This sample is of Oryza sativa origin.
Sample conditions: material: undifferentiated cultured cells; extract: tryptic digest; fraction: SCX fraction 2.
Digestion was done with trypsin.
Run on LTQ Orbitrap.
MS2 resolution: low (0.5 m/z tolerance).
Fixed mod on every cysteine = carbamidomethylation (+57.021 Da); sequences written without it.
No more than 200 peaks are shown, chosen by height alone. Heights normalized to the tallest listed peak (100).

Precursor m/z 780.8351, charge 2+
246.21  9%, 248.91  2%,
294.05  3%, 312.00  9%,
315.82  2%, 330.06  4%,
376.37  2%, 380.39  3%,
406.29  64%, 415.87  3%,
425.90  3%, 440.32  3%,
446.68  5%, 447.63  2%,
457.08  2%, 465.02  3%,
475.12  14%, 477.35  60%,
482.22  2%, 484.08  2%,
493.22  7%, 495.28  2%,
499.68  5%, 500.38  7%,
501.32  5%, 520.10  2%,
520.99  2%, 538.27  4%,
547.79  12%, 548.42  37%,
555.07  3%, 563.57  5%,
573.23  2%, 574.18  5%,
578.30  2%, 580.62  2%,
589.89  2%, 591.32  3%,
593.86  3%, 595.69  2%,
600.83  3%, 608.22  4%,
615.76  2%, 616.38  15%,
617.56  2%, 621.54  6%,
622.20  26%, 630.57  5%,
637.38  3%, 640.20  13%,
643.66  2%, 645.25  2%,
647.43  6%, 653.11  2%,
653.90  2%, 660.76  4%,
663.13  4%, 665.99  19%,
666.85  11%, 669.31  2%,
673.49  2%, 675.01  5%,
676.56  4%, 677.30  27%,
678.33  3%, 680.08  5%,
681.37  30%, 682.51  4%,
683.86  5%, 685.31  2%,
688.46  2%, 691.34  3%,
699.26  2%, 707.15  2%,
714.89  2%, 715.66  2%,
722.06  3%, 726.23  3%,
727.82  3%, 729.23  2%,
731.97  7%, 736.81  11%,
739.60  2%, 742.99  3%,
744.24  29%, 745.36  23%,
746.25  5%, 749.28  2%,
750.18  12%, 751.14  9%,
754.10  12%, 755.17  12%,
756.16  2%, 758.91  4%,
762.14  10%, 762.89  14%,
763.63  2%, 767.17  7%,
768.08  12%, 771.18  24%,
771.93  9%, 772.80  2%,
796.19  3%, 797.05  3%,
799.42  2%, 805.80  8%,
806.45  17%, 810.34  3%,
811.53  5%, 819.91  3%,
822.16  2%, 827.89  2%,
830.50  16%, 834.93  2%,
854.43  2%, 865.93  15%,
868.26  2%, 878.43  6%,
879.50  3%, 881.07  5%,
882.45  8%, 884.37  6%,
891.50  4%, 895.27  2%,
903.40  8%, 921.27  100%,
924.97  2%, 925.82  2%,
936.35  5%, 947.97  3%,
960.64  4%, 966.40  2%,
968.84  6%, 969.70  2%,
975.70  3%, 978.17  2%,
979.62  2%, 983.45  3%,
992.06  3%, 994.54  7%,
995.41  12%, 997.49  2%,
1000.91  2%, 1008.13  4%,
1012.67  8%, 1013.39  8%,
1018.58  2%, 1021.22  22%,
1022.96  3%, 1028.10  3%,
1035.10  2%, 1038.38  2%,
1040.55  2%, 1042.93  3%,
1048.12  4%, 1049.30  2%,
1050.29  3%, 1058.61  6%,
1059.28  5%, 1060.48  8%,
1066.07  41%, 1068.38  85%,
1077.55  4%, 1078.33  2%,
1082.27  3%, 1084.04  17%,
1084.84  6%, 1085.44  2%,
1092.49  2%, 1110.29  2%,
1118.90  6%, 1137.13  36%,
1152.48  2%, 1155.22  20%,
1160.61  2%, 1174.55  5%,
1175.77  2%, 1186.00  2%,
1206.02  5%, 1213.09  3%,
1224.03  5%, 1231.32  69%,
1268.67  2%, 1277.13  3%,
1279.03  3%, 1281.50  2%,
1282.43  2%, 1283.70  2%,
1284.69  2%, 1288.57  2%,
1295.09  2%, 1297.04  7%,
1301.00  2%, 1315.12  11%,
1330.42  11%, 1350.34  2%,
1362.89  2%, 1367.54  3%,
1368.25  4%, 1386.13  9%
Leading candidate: ETVYFDEEAACAR
Match probability: 99%
Not ruled out: none
Chemical formula: C66H97N17O25S | Cleavages seen: 10 of 12 | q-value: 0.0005 | Protein's organism: Oryza sativa | Order taken from the database: E1-T2, A12-R13
Ion assignments: 246.21 [y2], 312.00 [b3-18], 406.29 [y3], 475.12 [b4-18], 477.35 [y4], 493.22 [b4], 548.42 [y5], 616.38 [y10^2], 622.20 [b5-18], 640.20 [b5], 665.99 [y11^2], 677.30 [y6], 678.33 [y6+i], 755.17 [b6], 756.16 [b6+i], 771.93 [prec-18^2], 806.45 [y7], 884.37 [b7], 921.27 [y8], 995.41 [b8-18], 1013.39 [b8], 1068.38 [y9], 1155.22 [b10], 1231.32 [y10], 1330.42 [y11]